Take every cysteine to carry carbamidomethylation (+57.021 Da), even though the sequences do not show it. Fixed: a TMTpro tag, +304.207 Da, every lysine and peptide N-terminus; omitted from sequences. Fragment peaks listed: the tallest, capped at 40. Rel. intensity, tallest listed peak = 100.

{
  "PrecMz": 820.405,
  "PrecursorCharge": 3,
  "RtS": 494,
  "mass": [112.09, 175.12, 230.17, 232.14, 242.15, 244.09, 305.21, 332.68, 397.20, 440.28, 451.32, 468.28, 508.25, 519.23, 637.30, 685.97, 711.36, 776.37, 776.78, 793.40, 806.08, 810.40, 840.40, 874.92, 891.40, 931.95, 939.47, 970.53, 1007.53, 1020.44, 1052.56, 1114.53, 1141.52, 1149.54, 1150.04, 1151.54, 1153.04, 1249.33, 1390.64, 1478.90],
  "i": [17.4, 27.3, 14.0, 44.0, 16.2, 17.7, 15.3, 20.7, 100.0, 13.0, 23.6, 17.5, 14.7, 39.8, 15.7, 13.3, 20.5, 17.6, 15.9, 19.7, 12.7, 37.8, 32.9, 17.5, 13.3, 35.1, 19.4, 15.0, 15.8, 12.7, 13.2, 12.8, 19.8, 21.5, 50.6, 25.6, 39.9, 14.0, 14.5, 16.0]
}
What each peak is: y1 175.12, y2 232.14, y4 508.25, y5(2+) 332.68, y6 793.40, y6(2+) 397.20, y8(2+) 519.23, y13(2+) 810.40, y14(2+) 874.92, y15(2+) 931.95, b1 468.28, b3 711.36, b4 840.40, b5 939.47, b6 1052.56, b15(2+) 1114.53, y6-NH3 776.37, y7-NH3 891.40, y8-NH3 1020.44, a1 440.28, internal LQ 242.15, internal EN 244.09, immonium R-NH3 112.09, intact tag 305.21
Top hit: YENEVLQLEEDERFEGR, 0.99
PTMs: only the fixed ones
Elemental formula: C100[13C]7H164N26[15N]2O38
Theoretical neutral mass: 2458.1937 Da
Cleavages seen: 12 of 16
Protein: Sodium channel regulatory subunit beta-1 (SCN1B, Q07699)
Observed mass: 2458.193 Da
Order taken from the database: Q7-E9, E10-D11, F14-E15

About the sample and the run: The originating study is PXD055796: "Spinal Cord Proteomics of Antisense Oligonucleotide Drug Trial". Organism: Homo sapiens. Experimental condition: run type: fraction series; material: spinal cord tissue; extract: high-pH reversed-phase peptide fraction; fraction: 23. The digestion used trypsin. For these measurements the instrument was Orbitrap Astral and fragmentation was done by HCD.